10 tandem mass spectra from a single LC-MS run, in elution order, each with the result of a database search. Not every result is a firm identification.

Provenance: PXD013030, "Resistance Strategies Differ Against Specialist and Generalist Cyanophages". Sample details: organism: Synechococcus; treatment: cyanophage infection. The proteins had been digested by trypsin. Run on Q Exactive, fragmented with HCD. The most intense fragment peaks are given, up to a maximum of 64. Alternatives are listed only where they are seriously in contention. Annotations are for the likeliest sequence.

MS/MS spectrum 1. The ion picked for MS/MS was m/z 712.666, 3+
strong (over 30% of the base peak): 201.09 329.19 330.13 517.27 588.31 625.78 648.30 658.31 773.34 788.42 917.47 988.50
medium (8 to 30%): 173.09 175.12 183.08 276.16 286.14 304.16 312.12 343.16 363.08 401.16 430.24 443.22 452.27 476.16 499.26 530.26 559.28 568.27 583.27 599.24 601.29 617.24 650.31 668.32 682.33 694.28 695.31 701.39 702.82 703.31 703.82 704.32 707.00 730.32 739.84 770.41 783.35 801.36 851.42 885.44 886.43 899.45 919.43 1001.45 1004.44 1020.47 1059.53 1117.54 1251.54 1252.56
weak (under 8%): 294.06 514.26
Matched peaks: none made
Peptide: none found

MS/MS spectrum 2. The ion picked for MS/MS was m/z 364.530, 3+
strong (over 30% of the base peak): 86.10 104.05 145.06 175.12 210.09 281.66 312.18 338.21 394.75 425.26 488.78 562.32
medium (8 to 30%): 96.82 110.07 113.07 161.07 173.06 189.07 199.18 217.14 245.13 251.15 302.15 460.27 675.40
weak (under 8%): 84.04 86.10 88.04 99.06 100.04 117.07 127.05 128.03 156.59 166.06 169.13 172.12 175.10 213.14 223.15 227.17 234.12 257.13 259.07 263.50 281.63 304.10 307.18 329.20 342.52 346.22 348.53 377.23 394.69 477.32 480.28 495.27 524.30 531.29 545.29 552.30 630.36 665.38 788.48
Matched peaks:
- 86.10: immonium L/I
- 88.04: a1
- 104.05: immonium M
- 110.07: immonium H
- 145.06: a2
- 156.59: y2++
- 161.07: int GM-CO
- 173.06: b2
- 175.12: y1
- 189.07: int GM
- 199.18: int LL-CO
- 213.14: y3++
- 217.14: int ML-CO
- 223.15: int LH-CO
- 227.17: int LL
- 245.13: int ML
- 251.15: int LH
- 263.50: y6+++
- 281.66: y4++
- 302.15: int GML
- 304.10: b3
- 307.18: y7+++
- 312.18: y2
- 338.21: y5++
- 394.75: y6++
- 425.26: y3
- 460.27: y7++
- 477.32: int LLHI
- 488.78: y8++
- 495.27: int MLLH
- 545.29: y4-NH3
- 562.32: y4
- 675.40: y5
- 788.48: y6
Peptide: N(deam)GMLLHIHR, probability 99%
Modifications: deamidation on N1 | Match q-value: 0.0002 | Order taken from the database: none

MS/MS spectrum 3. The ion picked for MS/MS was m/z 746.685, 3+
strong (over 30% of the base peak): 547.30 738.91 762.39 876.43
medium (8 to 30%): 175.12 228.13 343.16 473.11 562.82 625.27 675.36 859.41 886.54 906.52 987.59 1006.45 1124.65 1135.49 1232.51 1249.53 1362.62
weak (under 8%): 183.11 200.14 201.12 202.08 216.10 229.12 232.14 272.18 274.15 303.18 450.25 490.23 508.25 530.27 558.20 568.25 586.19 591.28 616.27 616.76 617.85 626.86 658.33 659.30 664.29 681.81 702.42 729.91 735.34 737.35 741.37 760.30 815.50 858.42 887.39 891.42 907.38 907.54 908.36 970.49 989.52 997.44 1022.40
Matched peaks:
- 175.12: y1
- 200.14: a3
- 201.12: int LD-CO
- 202.08: int NS
- 216.10: int SQ
- 228.13: b3
- 229.12: int LD
- 274.15: y4++
- 303.18: y2
- 343.16: b4
- 450.25: y3
- 490.23: b5
- 530.27: y4-NH3
- 547.30: y4
- 568.25: b10++
- 591.28: b6
- 616.27: b11-H2O++
- 616.76: b11-H2O++ iso1
- 625.27: b11++
- 658.33: y5-NH3
- 675.36: y5
- 681.81: b12++
- 762.39: y6
- 858.42: y7-H2O
- 859.41: y7-NH3
- 876.43: y7
- 891.42: b8
- 989.52: y8
- 997.44: y16-NH3++
- 1006.45: b9
- 1135.49: b10
- 1232.51: b11-NH3
- 1249.53: b11
- 1362.62: b12
Peptide: GGLDFTK(cam)DDENINSQPFQR, probability 50%; alternatively GGLDFTKD(cam)DENINSQPFQR, probability 20%

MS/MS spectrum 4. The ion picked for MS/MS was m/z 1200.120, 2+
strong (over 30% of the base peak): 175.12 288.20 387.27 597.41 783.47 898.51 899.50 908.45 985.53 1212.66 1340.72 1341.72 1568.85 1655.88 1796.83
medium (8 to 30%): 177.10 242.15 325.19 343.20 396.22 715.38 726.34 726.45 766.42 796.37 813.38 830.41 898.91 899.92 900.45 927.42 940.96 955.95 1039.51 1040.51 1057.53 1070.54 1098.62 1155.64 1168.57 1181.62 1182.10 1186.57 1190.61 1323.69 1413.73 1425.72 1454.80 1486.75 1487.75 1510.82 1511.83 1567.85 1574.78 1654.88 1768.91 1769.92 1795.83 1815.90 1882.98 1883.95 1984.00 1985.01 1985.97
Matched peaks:
- 175.12: y1
- 242.15: b2
- 288.20: y2
- 325.19: b3-H2O
- 343.20: b3
- 387.27: y3
- 396.22: b4-H2O
- 597.41: y5
- 726.34: b7-NH3
- 726.45: y6
- 783.47: y7
- 813.38: b8-NH3
- 830.41: b8
- 898.51: y8
- 927.42: b10-NH3
- 985.53: y9
- 1039.51: b11-H2O
- 1040.51: b11-NH3
- 1057.53: b11
- 1098.62: y10
- 1155.64: y11
- 1168.57: b12-NH3
- 1190.61: precursor-NH3++
- 1212.66: y12
- 1323.69: y13-NH3
- 1340.72: y13
- 1341.72: y13 iso1
- 1510.82: y15
- 1511.83: y15 iso1
- 1567.85: y16
- 1568.85: y16 iso1
- 1654.88: y17
- 1655.88: y17 iso1
- 1768.91: y18
- 1769.92: y18 iso1
- 1882.98: y19
- 1984.00: y20
- 1985.01: y20 iso1
Peptide: LQTATNNSGGIQGGISN(deam)GEPIVIR isolated at M+2, probability 90%
Modifications: deamidation on N17 | Order taken from the database: L1-Q2, G10-I11, P20-I21

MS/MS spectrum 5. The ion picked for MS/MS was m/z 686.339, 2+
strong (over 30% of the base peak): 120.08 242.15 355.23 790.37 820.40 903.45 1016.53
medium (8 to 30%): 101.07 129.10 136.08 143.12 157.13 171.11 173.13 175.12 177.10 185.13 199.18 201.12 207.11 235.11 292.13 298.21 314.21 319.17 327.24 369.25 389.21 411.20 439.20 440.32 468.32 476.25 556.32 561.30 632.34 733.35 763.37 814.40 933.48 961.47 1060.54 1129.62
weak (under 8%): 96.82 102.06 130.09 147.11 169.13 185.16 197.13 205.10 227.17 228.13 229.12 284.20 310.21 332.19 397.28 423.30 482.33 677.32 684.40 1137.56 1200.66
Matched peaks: none made
Peptide: no confident match

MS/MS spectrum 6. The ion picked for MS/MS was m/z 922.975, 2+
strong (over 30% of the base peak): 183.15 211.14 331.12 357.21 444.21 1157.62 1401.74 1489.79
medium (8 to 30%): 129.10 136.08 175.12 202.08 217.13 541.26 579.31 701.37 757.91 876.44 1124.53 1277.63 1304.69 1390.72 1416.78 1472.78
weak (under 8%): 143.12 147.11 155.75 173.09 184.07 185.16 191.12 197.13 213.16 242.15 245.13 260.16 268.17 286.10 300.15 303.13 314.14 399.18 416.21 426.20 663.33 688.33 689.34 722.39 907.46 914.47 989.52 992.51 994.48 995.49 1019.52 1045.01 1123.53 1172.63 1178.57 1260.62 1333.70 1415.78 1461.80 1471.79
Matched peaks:
- 129.10: y1-H2O
- 147.11: y1
- 183.15: int LP-CO
- 184.07: b2-H2O
- 202.08: b2
- 211.14: int LP
- 217.13: int PF-CO
- 245.13: int PF
- 300.15: int GEL
- 303.13: a3
- 331.12: b3
- 416.21: a4
- 426.20: b4-H2O
- 444.21: b4
- 541.26: b5
- 579.31: y11++
- 663.33: y6
- 688.33: b6
- 701.37: y13++
- 757.91: y14++
- 876.44: y8
- 914.47: precursor-NH3++
- 989.52: y9
- 1157.62: y11
- 1304.69: y12
- 1401.74: y13
Peptide: (cam)-SGELPFPAINVNDSVTK, probability 70%

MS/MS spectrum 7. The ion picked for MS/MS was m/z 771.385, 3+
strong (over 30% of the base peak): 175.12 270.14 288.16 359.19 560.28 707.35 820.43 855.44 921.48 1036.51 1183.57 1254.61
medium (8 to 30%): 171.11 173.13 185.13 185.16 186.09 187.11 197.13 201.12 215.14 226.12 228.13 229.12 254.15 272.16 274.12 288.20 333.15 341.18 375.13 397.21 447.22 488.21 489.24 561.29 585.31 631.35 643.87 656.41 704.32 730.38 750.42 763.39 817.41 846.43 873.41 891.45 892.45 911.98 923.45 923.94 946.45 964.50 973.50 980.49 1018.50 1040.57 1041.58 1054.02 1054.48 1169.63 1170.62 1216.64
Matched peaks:
- 187.11: a2
- 375.13: b3
- 488.21: b4
- 846.43: y18-H2O++
- 855.44: y18++
- 911.98: y19++
- 1040.57: y11-H2O
- 1041.58: y11-H2O iso1
- 1216.64: y13
Peptide: DVC(cam)LIPTSAHGTNPASAVMAGLK isolated at M+2, probability 45%

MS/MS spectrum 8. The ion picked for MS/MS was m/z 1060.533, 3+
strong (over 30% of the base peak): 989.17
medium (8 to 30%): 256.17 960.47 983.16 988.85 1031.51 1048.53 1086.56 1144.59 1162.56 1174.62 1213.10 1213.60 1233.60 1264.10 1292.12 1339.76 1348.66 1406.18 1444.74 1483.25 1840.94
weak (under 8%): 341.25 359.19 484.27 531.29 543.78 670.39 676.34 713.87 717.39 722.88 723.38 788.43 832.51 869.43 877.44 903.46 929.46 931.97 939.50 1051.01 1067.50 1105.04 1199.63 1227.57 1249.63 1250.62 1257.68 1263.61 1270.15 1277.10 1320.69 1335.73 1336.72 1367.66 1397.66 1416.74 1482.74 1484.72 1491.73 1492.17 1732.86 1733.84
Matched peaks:
- 256.17: b3
- 484.27: b5
- 877.44: y8
- 931.97: y18++
- 1105.04: y21++
- 1162.56: y22++
- 1174.62: y11
- 1213.10: y23++
- 1213.60: y23++ iso1
- 1263.61: y24++
- 1292.12: y25++
- 1348.66: y26++
- 1397.66: y27-NH3++
- 1406.18: y27++
- 1416.74: y14
Peptide: VVGIDLGTTN(deam)SC(cam)VSVMEGGKPTVIANAEGFR, probability 90%
Modifications: deamidation on N10 and carbamidomethylation on C12 | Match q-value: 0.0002 | Order taken from the database: V1-G3, S11-V13, S14-E17, G18-K20, P21-V23, I24-R31

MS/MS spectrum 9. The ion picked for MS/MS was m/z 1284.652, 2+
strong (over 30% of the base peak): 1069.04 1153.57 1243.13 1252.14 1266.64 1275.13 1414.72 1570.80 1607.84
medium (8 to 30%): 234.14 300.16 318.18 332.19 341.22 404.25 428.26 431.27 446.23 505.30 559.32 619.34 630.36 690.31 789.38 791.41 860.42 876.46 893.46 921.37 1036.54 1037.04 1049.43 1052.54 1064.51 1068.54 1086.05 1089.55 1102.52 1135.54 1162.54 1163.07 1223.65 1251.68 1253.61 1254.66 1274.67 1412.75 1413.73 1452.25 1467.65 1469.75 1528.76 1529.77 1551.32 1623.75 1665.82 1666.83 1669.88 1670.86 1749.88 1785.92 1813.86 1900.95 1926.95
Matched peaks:
- 234.14: y2
- 300.16: b3
- 404.25: y4
- 505.30: y5
- 619.34: y6
- 1036.54: y20-CH4SO++
- 1037.04: y20-CH4SO++ iso1
- 1052.54: y11
- 1068.54: y20++
- 1069.04: y20++ iso1
- 1153.57: y12
- 1275.13: precursor-NH3++
- 1413.73: y14
- 1414.72: y14 iso1
- 1528.76: y15
- 1529.77: y15 iso1
- 1665.82: y16
- 1666.83: y16 iso1
Peptide: ELGMPIIM(ox)HDFITGGFTANTGLSK isolated at M+2, probability 90%
Modifications: oxidation on M8 | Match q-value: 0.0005 | Order taken from the database: E1-G3, P5-M8, F11-I12, G14-A18, G21-L22, S23-K24

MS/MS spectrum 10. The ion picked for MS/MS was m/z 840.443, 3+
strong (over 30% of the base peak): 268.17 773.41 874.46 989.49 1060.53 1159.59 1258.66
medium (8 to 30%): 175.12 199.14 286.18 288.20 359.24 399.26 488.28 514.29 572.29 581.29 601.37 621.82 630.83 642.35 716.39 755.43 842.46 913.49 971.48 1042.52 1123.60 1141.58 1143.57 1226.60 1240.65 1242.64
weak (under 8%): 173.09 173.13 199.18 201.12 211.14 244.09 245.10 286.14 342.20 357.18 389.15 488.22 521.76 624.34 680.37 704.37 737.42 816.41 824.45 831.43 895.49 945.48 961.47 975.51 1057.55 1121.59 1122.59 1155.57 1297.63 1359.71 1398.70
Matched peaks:
- 173.09: b2
- 173.13: int LS-CO
- 175.12: y1
- 199.14: int VV
- 201.12: int LS
- 244.09: int DQ
- 268.17: b3-H2O
- 286.14: int VAD
- 286.18: b3
- 288.20: y2
- 342.20: int LLD
- 357.18: int LDQ
- 359.24: y3
- 399.26: b4
- 488.28: y4
- 514.29: b5
- 521.76: y10-H2O++
- 601.37: y5
- 624.34: b6-H2O
- 642.35: b6
- 716.39: y6
- 737.42: b7-H2O
- 755.43: b7
- 773.41: y7
- 824.45: b8-H2O
- 842.46: b8
- 874.46: y8
- 895.49: b9-H2O
- 913.49: b9
- 971.48: y9-H2O
- 989.49: y9
- 1042.52: b10-H2O
- 1060.53: b10
- 1141.58: y11-H2O
- 1143.57: b11-H2O
- 1159.59: y11
- 1240.65: y12-H2O
- 1242.64: b12-H2O
- 1258.66: y12
- 1359.71: b13
Peptide: ATLLDQLSAM(ox)TVVVADTGDLEAIR isolated at M+1, probability 99%
Modifications: oxidation on M10 | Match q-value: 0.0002 | Order taken from the database: A1-T2, T11-V12, V14-A15